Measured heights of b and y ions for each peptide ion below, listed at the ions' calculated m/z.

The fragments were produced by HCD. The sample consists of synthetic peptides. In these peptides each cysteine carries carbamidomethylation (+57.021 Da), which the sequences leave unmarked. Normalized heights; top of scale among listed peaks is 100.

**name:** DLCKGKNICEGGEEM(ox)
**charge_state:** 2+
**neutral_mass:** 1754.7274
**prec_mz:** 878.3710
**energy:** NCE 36
mz  rel_int %  assignment
166.053  100  y(1)
229.118  22  b(2)
295.096  47  y(2)
389.149  35  b(3)
424.138  4  y(3)
465.247  2  b(8)++
481.160  9  y(4)
517.244  3  b(4)
538.181  21  y(5)
545.263  3  b(9)++
574.265  13  b(5)
609.784  4  b(10)++
638.295  2  b(11)++
666.805  3  b(12)++
702.360  22  b(6)
731.327  12  b(13)++
764.315  7  y(13)++
795.848  10  b(14)++
816.403  17  b(7)
820.857  2  y(14)++
827.255  12  y(7)
929.487  27  b(8)
1089.518  10  b(9)
1182.477  2  y(10)
1218.561  12  b(10)
1239.498  7  y(11)
1275.582  4  b(11)
1332.604  4  b(12)
1367.593  3  y(12)
1461.646  6  b(13)

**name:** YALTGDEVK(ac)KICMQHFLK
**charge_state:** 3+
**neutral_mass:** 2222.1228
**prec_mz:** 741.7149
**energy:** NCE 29
mz  rel_int %  assignment
147.113  7  y(1)
235.108  53  b(2)
260.197  6  y(2)
348.192  5  b(3)
449.239  3  b(4)
544.324  5  y(4)
687.873  11  y(10)++
737.407  4  y(11)++
801.928  8  y(12)++
859.442  5  y(13)++
887.953  76  y(14)++
938.476  100  y(15)++
963.454  12  y(7)
995.018  81  y(16)++
1030.537  37  y(17)++
1076.538  11  y(8)
1204.633  6  y(9)
1374.738  5  y(10)

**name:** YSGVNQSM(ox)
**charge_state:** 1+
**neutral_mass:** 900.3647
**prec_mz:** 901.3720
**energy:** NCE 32
mz  rel_int %  assignment
166.053  67  y(1)
251.103  31  b(2)
253.085  100  y(2)
308.124  60  b(3)
381.144  37  y(3)
407.193  50  b(4)
495.187  47  y(4)
521.235  71  b(5)
649.294  52  b(6)

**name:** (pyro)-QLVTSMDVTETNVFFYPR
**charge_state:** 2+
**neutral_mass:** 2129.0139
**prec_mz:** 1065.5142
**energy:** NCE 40
mz  rel_int %  assignment
175.119  83  y(1)
225.123  22  b(2)
272.172  100  y(2)
324.192  45  b(3)
425.239  63  b(4)
435.235  73  y(3)
582.303  32  y(4)
729.372  53  y(5)
942.483  29  y(7)
1043.531  33  y(8)
1172.573  23  y(9)
1273.621  100  y(10)
1372.690  29  y(11)
1487.717  41  y(12)

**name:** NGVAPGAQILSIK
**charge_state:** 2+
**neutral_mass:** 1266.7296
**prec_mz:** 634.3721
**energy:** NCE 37
mz  rel_int %  assignment
147.113  10  y(1)
172.072  81  b(2)
260.197  4  y(2)
271.140  100  b(3)
342.177  6  b(4)
347.229  10  y(3)
460.313  15  y(4)
463.787  28  y(9)++
499.306  2  y(10)++
573.397  9  y(5)
701.456  6  y(6)
772.493  5  y(7)
829.514  16  y(8)
926.567  49  y(9)
997.604  22  y(10)

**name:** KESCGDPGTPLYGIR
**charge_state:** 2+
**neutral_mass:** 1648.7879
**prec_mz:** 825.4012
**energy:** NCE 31
mz  rel_int %  assignment
175.119  5  y(1)
258.145  4  b(2)
345.177  2  b(3)
345.224  5  y(3)
505.208  2  b(4)
508.288  3  y(4)
562.229  2  b(5)
677.256  46  b(6)
718.425  19  y(6)
819.472  2  y(7)
876.494  4  y(8)
932.378  5  b(9)
973.547  100  y(9)
1088.573  3  y(10)
1142.515  1  b(11)
1145.595  7  y(11)
1305.626  6  y(12)
1392.658  14  y(13)
1521.700  6  y(14)

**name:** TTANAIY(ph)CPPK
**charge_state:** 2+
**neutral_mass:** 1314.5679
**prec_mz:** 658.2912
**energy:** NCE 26
mz  rel_int %  assignment
147.113  9  y(1)
203.103  40  b(2)
244.166  6  y(2)
274.140  6  b(3)
341.218  45  y(3)
388.183  17  b(4)
429.185  5  y(6)++
459.220  19  b(5)
464.704  17  y(7)++
501.249  17  y(4)
521.725  17  y(8)++
557.244  35  y(9)++
572.304  6  b(6)
607.767  9  y(10)++
744.279  100  y(5)
815.333  1  b(7)
857.363  91  y(6)
928.400  74  y(7)
975.364  4  b(8)
1042.443  49  y(8)
1113.480  51  y(9)
1169.470  5  b(10)

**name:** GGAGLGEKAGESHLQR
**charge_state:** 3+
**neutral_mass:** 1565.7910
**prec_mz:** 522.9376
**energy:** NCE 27
mz  rel_int %  assignment
115.050  2  b(2)
175.119  3  y(1)
186.087  6  b(3)
243.109  15  b(4)
277.164  5  y(4)++
303.178  5  y(2)
320.680  15  y(5)++
356.193  11  b(5)
413.712  2  y(7)++
416.262  11  y(3)
449.230  3  y(8)++
513.278  13  y(9)++
542.257  2  b(7)
553.320  5  y(4)
576.276  6  b(13)++
577.799  7  y(10)++
606.310  100  y(11)++
632.818  2  b(14)++
640.353  7  y(5)
662.852  20  y(12)++
691.363  45  y(13)++
696.847  1  b(15)++
726.881  9  y(14)++
741.389  1  b(9)
826.417  6  y(7)
897.454  4  y(8)
927.453  5  b(11)
1014.485  2  b(12)

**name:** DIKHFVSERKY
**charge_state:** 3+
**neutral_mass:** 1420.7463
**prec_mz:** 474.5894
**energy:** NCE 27
mz  rel_int %  assignment
182.081  9  y(1)
229.118  10  b(2)
233.642  7  y(3)++
247.640  4  b(4)++
310.176  2  y(2)
321.174  17  b(5)++
341.680  11  y(5)++
357.213  20  b(3)
370.708  15  b(6)++
391.214  11  y(6)++
464.748  26  y(7)++
466.277  7  y(3)
494.272  24  b(4)
533.277  92  y(8)++
556.796  1  b(9)++
595.320  10  y(4)
597.325  97  y(9)++
620.844  7  b(10)++
641.341  26  b(5)
653.867  4  y(10)++
682.352  100  y(5)
740.409  2  b(6)
781.420  23  y(6)
928.489  12  y(7)
1065.548  1  y(8)

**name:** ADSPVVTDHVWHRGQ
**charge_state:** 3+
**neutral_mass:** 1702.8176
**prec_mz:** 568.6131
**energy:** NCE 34
mz  rel_int %  assignment
147.076  4  y(1)
187.071  42  b(2)
249.133  2  y(4)++
274.103  8  b(3)
342.172  4  y(5)++
360.199  15  y(3)
371.156  1  b(4)
391.706  6  y(6)++
460.236  31  y(7)++
470.225  2  b(5)
497.258  34  y(4)
517.749  10  y(8)++
568.273  41  y(9)++
617.807  100  y(10)++
667.342  64  y(11)++
683.337  83  y(5)
715.868  45  y(12)++
750.871  3  b(13)++
759.384  23  y(13)++
782.406  27  y(6)
816.898  6  y(14)++
919.465  22  y(7)
1034.491  9  y(8)
1135.539  17  y(9)
1234.608  8  y(10)
1333.676  2  y(11)

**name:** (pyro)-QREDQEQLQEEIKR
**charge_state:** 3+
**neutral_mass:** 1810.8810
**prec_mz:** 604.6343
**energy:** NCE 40
mz  rel_int %  assignment
175.119  66  y(1)
208.653  2  y(3)++
268.140  13  b(2)
303.214  22  y(2)
320.638  5  b(5)++
337.695  1  y(5)++
385.159  11  b(6)++
397.183  7  b(3)
401.725  2  y(6)++
416.298  31  y(3)
449.188  2  b(7)++
458.267  1  y(7)++
512.210  100  b(4)
545.341  39  y(4)
640.269  77  b(5)
674.383  65  y(5)
769.311  67  b(6)
802.442  58  y(6)
897.370  51  b(7)
915.526  26  y(7)
1010.454  8  b(8)
1043.584  4  y(8)
1138.512  2  b(9)

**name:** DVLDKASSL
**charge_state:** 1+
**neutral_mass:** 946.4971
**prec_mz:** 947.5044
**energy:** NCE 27
mz  rel_int %  assignment
215.103  37  b(2)
328.187  18  b(3)
443.214  38  b(4)
505.298  34  y(5)
571.309  23  b(5)
620.325  35  y(6)
642.346  100  b(6)
729.378  58  b(7)
733.409  21  y(7)
816.410  18  b(8)
832.477  7  y(8)